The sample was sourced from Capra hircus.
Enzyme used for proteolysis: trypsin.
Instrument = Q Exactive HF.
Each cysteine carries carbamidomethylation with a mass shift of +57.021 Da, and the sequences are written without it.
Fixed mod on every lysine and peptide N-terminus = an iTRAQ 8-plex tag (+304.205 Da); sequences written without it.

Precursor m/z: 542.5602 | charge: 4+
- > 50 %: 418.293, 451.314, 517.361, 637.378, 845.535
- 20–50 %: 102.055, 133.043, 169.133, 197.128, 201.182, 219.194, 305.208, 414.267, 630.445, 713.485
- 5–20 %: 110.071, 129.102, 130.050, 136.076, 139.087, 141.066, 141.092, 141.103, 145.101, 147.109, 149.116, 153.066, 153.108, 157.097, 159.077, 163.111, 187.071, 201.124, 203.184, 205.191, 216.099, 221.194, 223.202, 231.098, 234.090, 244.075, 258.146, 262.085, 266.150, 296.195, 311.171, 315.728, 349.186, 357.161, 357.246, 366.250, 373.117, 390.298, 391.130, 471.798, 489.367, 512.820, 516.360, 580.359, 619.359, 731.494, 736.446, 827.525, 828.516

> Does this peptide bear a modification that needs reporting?
No reportable modification.

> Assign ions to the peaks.
y1 +K 451.314, y2 +E 580.359, y3 +G 637.378, y4 +V 736.446, b1 +I 418.293, b2 +V 517.361, b3 +L 630.445, b4 +T 731.494, b5 +N 845.535, y3-H2O 619.359, b4-H2O 713.485, b5-H2O 827.525, b5-NH3 828.516, a1 390.298, a2 489.367, int(VG-CO) 129.102, int(VG) 157.097, int(GE-CO) 159.077, int(PV-CO) 169.133, int(GE) 187.071, int(PV) 197.128, int(TN) 216.099, int(TE) 231.098, int(CT-CO) 234.090, int(CT-H2O) 244.075, int(CT) 262.085, int(NPV) 311.171, imm(E) 102.055, imm(C(cam)) 133.043, cleaved tag 305.208

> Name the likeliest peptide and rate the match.
IVLTNPVCTEVGEK
Estimated probability: 0.99

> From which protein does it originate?
Eukaryotic translation initiation factor 2 subunit 3 (LOC108634721, A0A452F6D2), residues 428 to 441; it is shared, with other genes numbering 2.

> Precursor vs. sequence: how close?
The calculated m/z comes out at 542.5618, for an error of -2.9 ppm.